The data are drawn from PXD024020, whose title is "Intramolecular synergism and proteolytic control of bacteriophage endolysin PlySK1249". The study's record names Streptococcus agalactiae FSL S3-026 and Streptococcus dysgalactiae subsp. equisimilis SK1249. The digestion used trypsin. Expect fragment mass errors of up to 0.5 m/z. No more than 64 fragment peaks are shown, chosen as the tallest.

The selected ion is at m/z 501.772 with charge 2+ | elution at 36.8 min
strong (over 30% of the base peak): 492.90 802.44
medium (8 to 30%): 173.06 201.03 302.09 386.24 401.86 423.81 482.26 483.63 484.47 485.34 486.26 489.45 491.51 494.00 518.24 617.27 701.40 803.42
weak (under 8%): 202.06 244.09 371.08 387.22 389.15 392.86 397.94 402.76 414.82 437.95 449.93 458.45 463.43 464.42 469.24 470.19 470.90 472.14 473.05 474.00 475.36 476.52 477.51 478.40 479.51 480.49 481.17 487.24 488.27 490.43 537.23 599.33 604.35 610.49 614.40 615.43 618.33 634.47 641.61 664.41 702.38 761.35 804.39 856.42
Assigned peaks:
173.06: a2+
201.03: b2+
302.09: b3+
386.24: y4+
387.22: y4+ isotope
389.15: b4+
401.86: y8++
485.34: y5+
486.26: y5+ isotope
492.90: p-H2O++
518.24: b5+
599.33: b6-H2O+
614.40: y6+
615.43: y6+ isotope
617.27: b6+
618.33: b6+ isotope
701.40: y7+
702.38: y7+ isotope
802.44: y8+
803.42: y8+ isotope
856.42: b9+
Suggested sequence: SITSEVPAAK
Match confidence: high, 90%
Other contenders: none close
Mods: none
Molecular formula: C43H75N11O16
Calculated monoisotopic mass: 1001.5393 Da
Intensity explained: 62%